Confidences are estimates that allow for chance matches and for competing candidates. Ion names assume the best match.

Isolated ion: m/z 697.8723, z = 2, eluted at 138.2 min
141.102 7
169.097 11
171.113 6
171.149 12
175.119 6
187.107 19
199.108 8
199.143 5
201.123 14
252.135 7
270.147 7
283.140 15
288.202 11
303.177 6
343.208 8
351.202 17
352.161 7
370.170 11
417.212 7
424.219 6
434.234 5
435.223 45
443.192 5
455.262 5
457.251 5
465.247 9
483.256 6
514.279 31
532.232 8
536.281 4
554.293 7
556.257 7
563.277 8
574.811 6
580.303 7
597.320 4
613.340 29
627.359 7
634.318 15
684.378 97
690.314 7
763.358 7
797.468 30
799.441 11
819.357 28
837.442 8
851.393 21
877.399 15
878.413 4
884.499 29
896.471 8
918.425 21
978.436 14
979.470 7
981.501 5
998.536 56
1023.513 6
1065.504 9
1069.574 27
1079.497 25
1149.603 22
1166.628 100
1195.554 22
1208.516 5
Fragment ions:
175.119,y1
343.208,y3
457.251,y4
514.279,y5
613.340,y6
684.378,y7
797.468,y8
884.499,y9
998.536,y10
1069.574,y11
1166.628,y12
1149.603,b12
434.234,y9-NH3++
981.501,y10-NH3
574.811,y12-H2O++
201.123,a2
141.102,internal PA-CO
169.097,internal PA
171.113,internal AV
283.140,internal PAN
370.170,internal PANS
483.256,internal PANSI
554.293,internal PANSIA
Rank 1: DIPANSIAVGNPAR (0.99)
PTMs: none
Mass error: -1.0 ppm
Explained intensity: 54%
Cleavages seen: 12 of 13
Order not fixed by the main ion series: D1-I2

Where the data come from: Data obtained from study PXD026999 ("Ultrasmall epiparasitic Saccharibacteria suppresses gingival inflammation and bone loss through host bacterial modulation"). This one is from Schaalia odontolytica. Sample conditions: material: cell wall; medium: brain heart infusion (BHI) broth; time: 24 h growth; extract: mutanolysin-released cell wall proteins. Peptides were produced with trypsin as the protease. The peptides were measured on Orbitrap Fusion.